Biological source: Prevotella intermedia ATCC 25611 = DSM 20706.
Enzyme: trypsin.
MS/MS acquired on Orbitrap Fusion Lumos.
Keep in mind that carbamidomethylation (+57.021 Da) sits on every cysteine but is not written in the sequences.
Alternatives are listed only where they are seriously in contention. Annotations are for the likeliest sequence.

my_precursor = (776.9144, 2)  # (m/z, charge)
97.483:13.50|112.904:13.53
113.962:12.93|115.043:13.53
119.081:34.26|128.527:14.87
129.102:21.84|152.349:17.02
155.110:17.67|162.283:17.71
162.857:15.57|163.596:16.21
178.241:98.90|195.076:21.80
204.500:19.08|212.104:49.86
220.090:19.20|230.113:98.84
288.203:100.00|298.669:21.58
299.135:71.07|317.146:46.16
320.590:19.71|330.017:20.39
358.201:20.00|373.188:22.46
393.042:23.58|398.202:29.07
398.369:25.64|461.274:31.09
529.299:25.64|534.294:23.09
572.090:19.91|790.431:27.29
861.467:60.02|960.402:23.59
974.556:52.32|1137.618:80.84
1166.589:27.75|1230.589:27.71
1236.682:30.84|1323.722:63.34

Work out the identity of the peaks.
461.274 y4, 790.431 y7 +SEI, 861.467 y8 +A, 974.556 y9 +L, 1137.618 y10 +Y, 1236.682 y11 +V, 1323.722 y12 +S, 230.113 b2 +TQ, 317.146 b3 +S, 129.102 y1-H2O, 212.104 b2-H2O, 299.135 b3-H2O, 398.202 b4-H2O

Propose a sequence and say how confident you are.
TQSVYLASEIKADK (confidence 99%)

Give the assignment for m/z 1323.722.
m/z 1323.722 = y12; the last 12 residues (SVYLASEIKADK), charge 1+.

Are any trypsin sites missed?
No cut occurred after K11, so the count is 1.

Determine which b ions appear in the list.
b2 and b3.